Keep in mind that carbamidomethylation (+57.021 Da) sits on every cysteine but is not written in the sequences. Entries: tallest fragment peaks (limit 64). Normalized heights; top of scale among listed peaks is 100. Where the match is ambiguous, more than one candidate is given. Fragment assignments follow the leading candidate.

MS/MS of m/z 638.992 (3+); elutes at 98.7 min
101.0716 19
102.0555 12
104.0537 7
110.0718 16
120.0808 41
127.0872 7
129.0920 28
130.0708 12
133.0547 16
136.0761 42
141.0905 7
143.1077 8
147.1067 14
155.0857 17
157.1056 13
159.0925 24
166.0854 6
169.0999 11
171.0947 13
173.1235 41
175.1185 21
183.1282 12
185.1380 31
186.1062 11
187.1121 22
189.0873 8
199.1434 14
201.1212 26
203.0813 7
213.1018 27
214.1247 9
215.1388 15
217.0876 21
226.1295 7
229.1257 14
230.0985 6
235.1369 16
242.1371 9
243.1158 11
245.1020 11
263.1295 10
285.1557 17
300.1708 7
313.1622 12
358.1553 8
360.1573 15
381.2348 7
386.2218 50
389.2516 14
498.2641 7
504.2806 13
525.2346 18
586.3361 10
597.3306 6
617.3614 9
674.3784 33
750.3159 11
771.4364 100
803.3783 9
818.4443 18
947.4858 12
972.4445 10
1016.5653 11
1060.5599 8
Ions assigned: 175.1185 [y1+], 389.2516 [y3+], 504.2806 [y4+], 617.3614 [y5+], 674.3784 [y6+], 771.4364 [y7+], 386.2218 [y7++], 285.1557 [b3+], 498.2641 [b5+], 597.3306 [b6+], 972.4445 [b9+], 360.1573 [VEM internal], 101.0716 [imm. Q], 102.0555 [imm. E], 104.0537 [imm. M]
Sequences that fit:
#1 VGQVNVEMDATPGIDLTR (prob. 0.99)
Modifications: none | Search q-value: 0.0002 | Source protein: Keratin, type I cytoskeletal 13 (KRT13, P13646) | Precursor neutral mass: 1913.954 Da

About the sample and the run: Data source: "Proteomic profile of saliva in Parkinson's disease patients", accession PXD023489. The sample comes from Homo sapiens. Recorded for this sample: material: saliva. The digestion used trypsin. Spectra were acquired on Q Exactive.